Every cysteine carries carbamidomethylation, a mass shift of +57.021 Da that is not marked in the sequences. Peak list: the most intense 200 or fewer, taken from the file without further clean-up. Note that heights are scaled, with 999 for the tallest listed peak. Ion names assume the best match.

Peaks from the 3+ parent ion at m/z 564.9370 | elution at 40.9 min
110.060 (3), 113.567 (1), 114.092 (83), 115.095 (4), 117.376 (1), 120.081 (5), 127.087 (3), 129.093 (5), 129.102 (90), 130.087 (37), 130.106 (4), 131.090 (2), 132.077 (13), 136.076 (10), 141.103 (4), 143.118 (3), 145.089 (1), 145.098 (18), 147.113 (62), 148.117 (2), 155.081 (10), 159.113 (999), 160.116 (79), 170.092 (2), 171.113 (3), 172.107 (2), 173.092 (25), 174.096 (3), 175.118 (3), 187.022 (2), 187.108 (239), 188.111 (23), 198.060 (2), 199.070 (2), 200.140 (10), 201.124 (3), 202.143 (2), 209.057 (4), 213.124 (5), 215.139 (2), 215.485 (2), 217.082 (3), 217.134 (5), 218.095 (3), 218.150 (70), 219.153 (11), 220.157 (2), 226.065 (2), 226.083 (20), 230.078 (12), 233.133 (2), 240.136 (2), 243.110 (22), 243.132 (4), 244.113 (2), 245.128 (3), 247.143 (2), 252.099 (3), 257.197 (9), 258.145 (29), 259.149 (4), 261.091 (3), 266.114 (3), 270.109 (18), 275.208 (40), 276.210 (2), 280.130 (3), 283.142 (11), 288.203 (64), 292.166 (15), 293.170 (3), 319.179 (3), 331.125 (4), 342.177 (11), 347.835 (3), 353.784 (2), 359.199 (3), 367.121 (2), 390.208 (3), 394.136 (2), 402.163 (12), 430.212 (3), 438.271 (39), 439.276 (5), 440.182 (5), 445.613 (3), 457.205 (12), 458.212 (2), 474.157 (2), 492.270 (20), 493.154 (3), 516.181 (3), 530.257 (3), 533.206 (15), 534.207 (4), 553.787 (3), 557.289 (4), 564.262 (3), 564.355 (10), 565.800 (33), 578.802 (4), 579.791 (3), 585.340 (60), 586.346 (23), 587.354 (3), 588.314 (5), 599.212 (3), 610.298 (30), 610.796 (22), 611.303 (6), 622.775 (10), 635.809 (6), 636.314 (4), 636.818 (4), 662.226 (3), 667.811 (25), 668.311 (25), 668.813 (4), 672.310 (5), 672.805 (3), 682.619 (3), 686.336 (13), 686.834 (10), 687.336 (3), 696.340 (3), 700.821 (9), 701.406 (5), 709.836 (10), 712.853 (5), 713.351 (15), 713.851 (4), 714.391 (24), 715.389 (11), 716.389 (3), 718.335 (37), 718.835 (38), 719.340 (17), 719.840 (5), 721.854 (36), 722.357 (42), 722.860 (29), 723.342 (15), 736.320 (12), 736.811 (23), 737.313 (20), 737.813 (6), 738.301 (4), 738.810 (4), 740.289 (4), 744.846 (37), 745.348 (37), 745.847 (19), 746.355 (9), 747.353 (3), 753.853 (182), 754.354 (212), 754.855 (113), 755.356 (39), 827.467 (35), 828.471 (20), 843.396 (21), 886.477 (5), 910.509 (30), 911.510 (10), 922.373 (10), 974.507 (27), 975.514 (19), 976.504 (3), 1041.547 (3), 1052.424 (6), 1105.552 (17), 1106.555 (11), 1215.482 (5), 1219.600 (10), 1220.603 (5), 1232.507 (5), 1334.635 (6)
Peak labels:
- 147.113: y(1)
- 275.208: y(2)
- 438.271: y(3)
- 585.340: y(4)
- 827.467: y(6)
- 974.507: y(7)
- 1105.552: y(8)
- 610.298: y(9)^2
- 667.811: y(10)^2
- 718.335: y(11)^2
- 753.853: y(12)^2
- 187.108: b(2)
- 258.145: b(3)
- 129.102: y(1)-H2O
- 130.087: y(1)-NH3
- 257.197: y(2)-H2O
- 910.509: y(7)-CH4SO
- 1041.547: y(8)-CH4SO
- 635.809: y(10)-CH4SO^2
- 686.336: y(11)-CH4SO^2
- 721.854: y(12)-CH4SO^2
- 744.846: y(12)-H2O^2
- 240.136: b(3)-H2O
- 159.113: a(2)
- 143.118: int(VA-CO)
- 145.098: int(AT-CO)
- 155.081: int(AT-H2O)
- 171.113: int(VA)
- 173.092: int(AT)
- 199.070: int(TD-H2O)
- 217.082: int(TD)
- 230.078: int(DN)
- 292.166: int(YK)
- 331.125: int(TDN)
- 402.163: int(ATDN)
- 440.182: int(EFY)
- 120.081: imm. F
- 136.076: imm. Y
- 130.106: y(1)-H2O isotope
- 131.090: y(1)-NH3 isotope
- 148.117: y(1) isotope
- 160.116: a(2) isotope
- 174.096: int(AT) isotope
- 188.111: b(2) isotope
- 259.149: b(3) isotope
- 276.210: y(2) isotope
- 293.170: int(YK) isotope
- 439.276: y(3) isotope
- 586.346: y(4) isotope
- 587.354: y(4) 2nd isotope
- 610.796: y(9)^2 isotope
- 611.303: y(9)^2 2nd isotope
- 636.314: y(10)-CH4SO^2 isotope
- 636.818: y(10)-CH4SO^2 2nd isotope
- 668.311: y(10)^2 isotope
- 668.813: y(10)^2 2nd isotope
- 686.834: y(11)-CH4SO^2 isotope
- 687.336: y(11)-CH4SO^2 2nd isotope
- 718.835: y(11)^2 isotope
- 719.340: y(11)^2 2nd isotope
- 719.840: y(11)^2 3rd isotope
- 722.357: y(12)-CH4SO^2 isotope
- 722.860: y(12)-CH4SO^2 2nd isotope
- 745.348: y(12)-H2O^2 isotope
- 745.847: y(12)-H2O^2 2nd isotope
- 746.355: y(12)-H2O^2 3rd isotope
- 754.354: y(12)^2 isotope
- 754.855: y(12)^2 2nd isotope
- 755.356: y(12)^2 3rd isotope
- 828.471: y(6) isotope
- 911.510: y(7)-CH4SO isotope
- 975.514: y(7) isotope
- 1106.555: y(8) isotope
Proposed peptide: SVATDNMM[Oxidation]LEFYKK (highly likely, 90%); or SVATDNM[Oxidation]MLEFYKK (less likely, 5%)
The doubt is over which residue is modified.
Modified residues: oxidation on M8
Formula: C74H117N17O24S2
Calculated monoisotopic mass: 1691.7899 Da
Error: -0.4 ppm
Explained intensity: 78%
Backbone bonds with an ion: 11 of 13

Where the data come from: Organism of origin: Homo sapiens. Acquired with HCD fragmentation.